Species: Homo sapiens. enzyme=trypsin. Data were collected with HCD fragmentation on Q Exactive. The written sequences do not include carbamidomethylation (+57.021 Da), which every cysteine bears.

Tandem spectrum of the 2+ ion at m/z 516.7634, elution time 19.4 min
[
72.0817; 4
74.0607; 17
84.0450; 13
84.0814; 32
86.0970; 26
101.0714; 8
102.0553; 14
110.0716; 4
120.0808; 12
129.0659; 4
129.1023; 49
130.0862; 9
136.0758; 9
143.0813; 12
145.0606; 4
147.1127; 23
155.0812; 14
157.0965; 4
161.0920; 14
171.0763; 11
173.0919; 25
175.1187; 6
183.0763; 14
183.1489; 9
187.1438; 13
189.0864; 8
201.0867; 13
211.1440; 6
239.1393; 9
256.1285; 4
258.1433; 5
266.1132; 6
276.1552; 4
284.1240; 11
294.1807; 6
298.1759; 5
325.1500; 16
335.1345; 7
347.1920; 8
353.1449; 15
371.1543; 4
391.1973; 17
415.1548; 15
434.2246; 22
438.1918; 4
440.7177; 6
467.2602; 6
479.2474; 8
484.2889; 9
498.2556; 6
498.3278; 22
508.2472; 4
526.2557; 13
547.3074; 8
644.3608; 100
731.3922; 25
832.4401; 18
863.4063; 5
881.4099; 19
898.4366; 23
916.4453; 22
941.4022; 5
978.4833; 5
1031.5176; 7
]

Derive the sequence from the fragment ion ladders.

Since the precursor at m/z 516.7634 has charge 2+, its neutral mass is 1031.512 Da.

For the y series, read from the C-terminus and start from water plus a proton (19.018):
y1 147.1127: +128.0949 = K
y2 276.1552: +129.0425 = E
y3 347.1920: +71.0368 = A
y4 434.2246: +87.0326 = S
y5 547.3074: +113.0828 = L/I
y6 644.3608: +97.0534 = P
y7 731.3922: +87.0314 = S
y8 832.4401: +101.0479 = T
Delta (MH+ - last y): 200.08 = a gap, perhaps A + E

Together the steps give [200.08]TSPLSAEK, with each open stretch written as its mass. L is written for L/I.

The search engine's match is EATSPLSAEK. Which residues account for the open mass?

200.08: EA, 200.080 by calculation
Peptide mass: 1031.514 Da (calculated).

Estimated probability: 99%
Ion assignments: 74.0607 imm. T | 84.0450 imm. E-H2O | 84.0814 imm. K-NH3 | 86.0970 imm. L/I | 102.0553 a1 | 129.1023 y1-H2O | 130.0862 y1-NH3 | 147.1127 y1 | 173.0919 a2 | 183.0763 b2-H2O | 201.0867 b2 | 258.1433 y2-H2O | 276.1552 y2 | 284.1240 b3-H2O | 298.1759 internal-SPL | 347.1920 y3 | 371.1543 b4-H2O | 434.2246 y4 | 498.2556 internal-PLSAE | 508.2472 precursor-NH3++ | 547.3074 y5 | 644.3608 y6 | 731.3922 y7 | 832.4401 y8